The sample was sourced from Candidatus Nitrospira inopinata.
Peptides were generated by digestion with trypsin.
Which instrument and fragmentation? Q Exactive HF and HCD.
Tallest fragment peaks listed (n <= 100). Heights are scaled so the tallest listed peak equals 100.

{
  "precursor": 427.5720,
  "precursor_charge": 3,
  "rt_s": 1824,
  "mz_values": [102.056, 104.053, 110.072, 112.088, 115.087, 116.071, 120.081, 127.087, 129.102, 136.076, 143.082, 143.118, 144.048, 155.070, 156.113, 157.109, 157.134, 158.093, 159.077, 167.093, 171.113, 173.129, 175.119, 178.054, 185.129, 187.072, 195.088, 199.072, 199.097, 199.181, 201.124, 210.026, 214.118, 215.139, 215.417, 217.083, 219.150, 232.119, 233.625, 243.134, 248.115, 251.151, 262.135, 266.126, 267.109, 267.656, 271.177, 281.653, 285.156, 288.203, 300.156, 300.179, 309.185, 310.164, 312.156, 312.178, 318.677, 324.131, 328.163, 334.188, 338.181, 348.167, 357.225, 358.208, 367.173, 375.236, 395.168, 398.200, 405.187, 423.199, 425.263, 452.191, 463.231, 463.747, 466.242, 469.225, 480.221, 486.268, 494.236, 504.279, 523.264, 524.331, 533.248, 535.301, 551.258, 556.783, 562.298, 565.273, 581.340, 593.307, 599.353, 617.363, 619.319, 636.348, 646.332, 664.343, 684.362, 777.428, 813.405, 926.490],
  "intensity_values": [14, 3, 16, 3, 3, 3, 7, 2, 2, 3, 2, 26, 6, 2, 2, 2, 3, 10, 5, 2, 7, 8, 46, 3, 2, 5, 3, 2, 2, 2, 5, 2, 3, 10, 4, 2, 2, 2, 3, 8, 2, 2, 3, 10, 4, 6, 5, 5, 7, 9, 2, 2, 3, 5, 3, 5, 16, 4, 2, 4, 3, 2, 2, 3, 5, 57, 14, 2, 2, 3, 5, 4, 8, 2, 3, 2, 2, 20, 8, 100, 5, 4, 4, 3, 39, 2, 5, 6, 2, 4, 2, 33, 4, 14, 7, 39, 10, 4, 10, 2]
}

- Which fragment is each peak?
  * 175.119 = y1
* 288.203 = y2
* 375.236 = y3
* 504.279 = y4
* 617.363 = y5
* 309.185 = y5++
* 266.126 = b3
* 395.168 = b4
* 494.236 = b5
* 551.258 = b6
* 664.343 = b7
* 777.428 = b8
* 157.109 = y1-H2O
* 158.093 = y1-NH3
* 271.177 = y2-NH3
* 357.225 = y3-H2O
* 358.208 = y3-NH3
* 486.268 = y4-H2O
* 599.353 = y5-H2O
* 300.179 = y5-H2O++
* 248.115 = b3-H2O
* 533.248 = b6-H2O
* 646.332 = b7-H2O
* 367.173 = a4
* 466.242 = a5
* 523.264 = a6
* 636.348 = a7
* 143.118 = GL-CO internal
* 167.093 = GH-CO internal
* 171.113 = GL internal
* 173.129 = SL-CO internal
* 195.088 = GH internal
* 199.072 = ES-H2O internal
* 201.124 = SL internal
* 215.139 = LE-CO internal
* 217.083 = ES internal
* 243.134 = LE internal
* 267.109 = HE internal
* 324.131 = GHE internal
* 423.199 = GHEV internal
* 102.056 = imm(E)
* 110.072 = imm(H)
* 112.088 = imm(R-NH3)

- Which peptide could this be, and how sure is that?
  AGHEVGLLESLR (confidence 99%)

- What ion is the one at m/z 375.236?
  The identity of the m/z 375.236 peak is y3: the last 3 residues (SLR), charge 1+.